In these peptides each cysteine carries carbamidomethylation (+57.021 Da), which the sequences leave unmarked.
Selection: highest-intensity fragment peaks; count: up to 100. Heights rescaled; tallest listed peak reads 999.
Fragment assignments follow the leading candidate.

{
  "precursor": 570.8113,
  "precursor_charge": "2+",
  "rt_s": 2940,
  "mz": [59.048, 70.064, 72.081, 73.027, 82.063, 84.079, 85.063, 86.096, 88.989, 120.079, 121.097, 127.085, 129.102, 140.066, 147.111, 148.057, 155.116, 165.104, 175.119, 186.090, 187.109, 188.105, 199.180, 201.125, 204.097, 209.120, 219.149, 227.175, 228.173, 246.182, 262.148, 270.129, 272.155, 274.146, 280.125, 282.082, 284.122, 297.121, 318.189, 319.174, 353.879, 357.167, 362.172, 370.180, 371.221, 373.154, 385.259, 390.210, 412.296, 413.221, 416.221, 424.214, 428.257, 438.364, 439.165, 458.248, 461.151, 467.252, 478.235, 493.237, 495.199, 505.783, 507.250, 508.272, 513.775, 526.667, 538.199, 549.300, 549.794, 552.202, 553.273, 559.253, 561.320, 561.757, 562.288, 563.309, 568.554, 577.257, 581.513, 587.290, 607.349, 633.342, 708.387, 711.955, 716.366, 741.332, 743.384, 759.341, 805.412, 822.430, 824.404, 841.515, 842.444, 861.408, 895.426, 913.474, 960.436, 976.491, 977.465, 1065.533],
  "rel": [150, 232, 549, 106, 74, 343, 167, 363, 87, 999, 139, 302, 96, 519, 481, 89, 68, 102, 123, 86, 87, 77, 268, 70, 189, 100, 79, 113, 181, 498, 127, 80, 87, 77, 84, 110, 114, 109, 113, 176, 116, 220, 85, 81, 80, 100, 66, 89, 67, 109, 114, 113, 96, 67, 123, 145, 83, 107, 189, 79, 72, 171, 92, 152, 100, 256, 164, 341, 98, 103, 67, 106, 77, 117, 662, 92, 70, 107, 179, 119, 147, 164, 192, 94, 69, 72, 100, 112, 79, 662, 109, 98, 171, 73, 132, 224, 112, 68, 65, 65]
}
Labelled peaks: 147.111 = y(1) +K | 246.182 = y(2) +V | 508.272 = y(4) +FD | 607.349 = y(5) +V | 708.387 = y(6) +T | 822.430 = y(7) +N | 319.174 = b(2) +FK[+43.0058] | 633.342 = b(5) +NTV | 895.426 = b(7) +FD | 129.102 = y(1)-H2O | 805.412 = y(7)-NH3 | 976.491 = b(8)-H2O | 977.465 = b(8)-NH3 | 562.288 = prec-NH3++ | 72.081 = immonium V | 84.079 = immonium K-NH3 | 120.079 = immonium F
Match: FK[+43.0058]NTVFDVK, 0.55 / [+43.0058]-FKNTVFDVK, 0.35
Too few site-determining ions to place the modification firmly.
Protein match: Mitochondrial outer membrane protein porin 2 (L484_009397, W9RIY9)
Residues: 62-70
Measured neutral mass: 1139.608 Da

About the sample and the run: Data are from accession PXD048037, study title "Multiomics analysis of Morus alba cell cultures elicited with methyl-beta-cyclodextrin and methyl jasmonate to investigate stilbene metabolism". The sample under study is from Morus alba. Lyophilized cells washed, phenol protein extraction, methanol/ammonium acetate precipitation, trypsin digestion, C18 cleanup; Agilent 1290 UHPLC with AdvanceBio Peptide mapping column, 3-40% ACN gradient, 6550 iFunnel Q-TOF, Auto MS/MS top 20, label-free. Recorded for this sample: material: suspension culture cells; extract: total protein, phenol extraction, tryptic digest. Proteolysis: trypsin. Tandem mass spectra were obtained on 6550 iFunnel Q-TOF LC/MS by means of CID fragmentation.